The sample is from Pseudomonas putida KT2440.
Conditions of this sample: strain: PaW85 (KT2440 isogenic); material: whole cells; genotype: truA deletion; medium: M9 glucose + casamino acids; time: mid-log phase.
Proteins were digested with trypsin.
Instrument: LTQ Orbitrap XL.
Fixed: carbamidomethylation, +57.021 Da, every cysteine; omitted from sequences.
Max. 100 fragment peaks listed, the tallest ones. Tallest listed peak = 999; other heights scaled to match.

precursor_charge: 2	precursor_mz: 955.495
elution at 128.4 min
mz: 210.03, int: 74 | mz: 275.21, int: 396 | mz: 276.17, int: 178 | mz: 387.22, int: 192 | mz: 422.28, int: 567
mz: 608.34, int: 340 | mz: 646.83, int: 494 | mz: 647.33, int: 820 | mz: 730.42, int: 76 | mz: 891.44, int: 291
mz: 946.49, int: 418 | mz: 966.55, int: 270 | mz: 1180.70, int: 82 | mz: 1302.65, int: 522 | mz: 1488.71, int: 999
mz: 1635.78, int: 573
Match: VMRPFVEGSIADADFKK, 0.90
Modifications: none
Molecular formula: C86H136N22O25S
Matched intensity: 67%
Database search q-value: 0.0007
Source protein: Threonine synthase (thrC, Q88MU7)
Location: 58-74
Protein's organism: Pseudomonas putida
Precursor neutral mass: 1908.975 Da
Order taken from the database: V1-R3, P4-D12, A13-D14
Annotated peaks:
275.21 → y2+
276.17 → int FK
387.22 → b3+
422.28 → y3+
608.34 → y5+
946.49 → parent-H2O++
1302.65 → b12+
1488.71 → b14+
1635.78 → b15+